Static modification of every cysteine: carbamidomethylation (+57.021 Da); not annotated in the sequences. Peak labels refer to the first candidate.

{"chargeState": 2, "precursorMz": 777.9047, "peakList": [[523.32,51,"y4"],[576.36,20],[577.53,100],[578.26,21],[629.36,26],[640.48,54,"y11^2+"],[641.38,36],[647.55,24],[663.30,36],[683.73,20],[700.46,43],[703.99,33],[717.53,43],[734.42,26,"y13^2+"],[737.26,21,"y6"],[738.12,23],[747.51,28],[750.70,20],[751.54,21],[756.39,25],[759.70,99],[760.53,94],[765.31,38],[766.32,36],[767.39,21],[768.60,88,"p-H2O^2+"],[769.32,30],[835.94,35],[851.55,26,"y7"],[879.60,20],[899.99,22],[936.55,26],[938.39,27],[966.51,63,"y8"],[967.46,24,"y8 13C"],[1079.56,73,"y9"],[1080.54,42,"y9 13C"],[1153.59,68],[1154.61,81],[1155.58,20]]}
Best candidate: STSSLLDNTLTQFK, confident, 99%
PTMs: none
Elemental formula: C67H111N17O25
Matched intensity: 29%
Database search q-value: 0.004
Source protein: Isovaleryl-CoA dehydrogenase, mitochondrial (KP509_36G039900, A0A8T2QBU9)
Position in protein: 33-46
Precursor neutral mass: 1553.795 Da
Termini: one end was not made by the enzyme
Residues the ladder does not order: T2-S3, S4-L5, T9-L10, T11-K14

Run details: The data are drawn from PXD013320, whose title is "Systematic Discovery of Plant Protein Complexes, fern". The sample under study is from Ceratopteris richardii. Recorded for this sample: run type: fraction series; material: frond extract; extract: native extract, size exclusion chromatography. The proteins were cleaved with trypsin. Data were collected on Orbitrap Fusion. Low-resolution MS/MS; allow 0.5 m/z on fragment masses.